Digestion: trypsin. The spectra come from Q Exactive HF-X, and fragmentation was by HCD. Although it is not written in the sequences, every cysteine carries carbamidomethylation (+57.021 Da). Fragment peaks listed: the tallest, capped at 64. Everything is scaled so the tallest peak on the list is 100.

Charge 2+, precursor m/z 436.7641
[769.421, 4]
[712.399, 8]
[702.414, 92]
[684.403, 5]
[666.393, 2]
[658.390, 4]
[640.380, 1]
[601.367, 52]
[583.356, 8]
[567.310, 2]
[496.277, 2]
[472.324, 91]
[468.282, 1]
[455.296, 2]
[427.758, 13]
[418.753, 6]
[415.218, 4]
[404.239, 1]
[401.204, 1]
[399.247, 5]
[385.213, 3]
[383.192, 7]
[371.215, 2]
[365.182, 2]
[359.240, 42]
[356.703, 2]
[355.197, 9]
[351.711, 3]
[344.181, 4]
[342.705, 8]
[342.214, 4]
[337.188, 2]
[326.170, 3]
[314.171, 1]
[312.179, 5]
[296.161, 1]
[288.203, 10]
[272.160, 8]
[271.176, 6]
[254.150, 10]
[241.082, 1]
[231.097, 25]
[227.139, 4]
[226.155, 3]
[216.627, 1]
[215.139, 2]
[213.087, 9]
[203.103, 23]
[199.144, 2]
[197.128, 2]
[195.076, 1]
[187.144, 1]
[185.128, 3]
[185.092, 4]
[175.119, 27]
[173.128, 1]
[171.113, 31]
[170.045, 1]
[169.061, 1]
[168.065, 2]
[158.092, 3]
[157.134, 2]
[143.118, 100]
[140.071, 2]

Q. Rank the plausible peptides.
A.
- GLTELAIR | very high, 99%

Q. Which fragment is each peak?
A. y1 +R (175.119) | y2 +I (288.203) | y3 +A (359.240) | y4 +L (472.324) | y5 +E (601.367) | y6 +T (702.414) | y6^2+ (351.711) | b2 +GL (171.113) | b3 +T (272.160) | b4 +E (401.204) | y1-NH3 (158.092) | y2-NH3 (271.176) | y3-NH3 (342.214) | y4-NH3 (455.296) | y5-H2O (583.356) | y6-H2O (684.403) | y6-H2O^2+ (342.705) | y7-H2O^2+ (399.247) | b3-H2O (254.150) | b4-H2O (383.192) | b5-H2O (496.277) | b6-H2O (567.310) | a2 (143.118) | precursor-H2O^2+ (427.758) | int(LA-CO) (157.134) | int(LA) (185.128) | int(LT-CO) (187.144) | int(LT-H2O) (197.128) | int(TE-CO) (203.103) | int(TE-H2O) (213.087) | int(LT) (215.139) | int(TE) (231.097) | int(ELA-H2O) (296.161) | int(ELA) (314.171) | int(LTE-H2O) (326.170) | int(LTE) (344.181) | int(TELA) (415.218)

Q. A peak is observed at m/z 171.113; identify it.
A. m/z 171.113 represents b2, namely the first 2 residues (GL), charge 1+.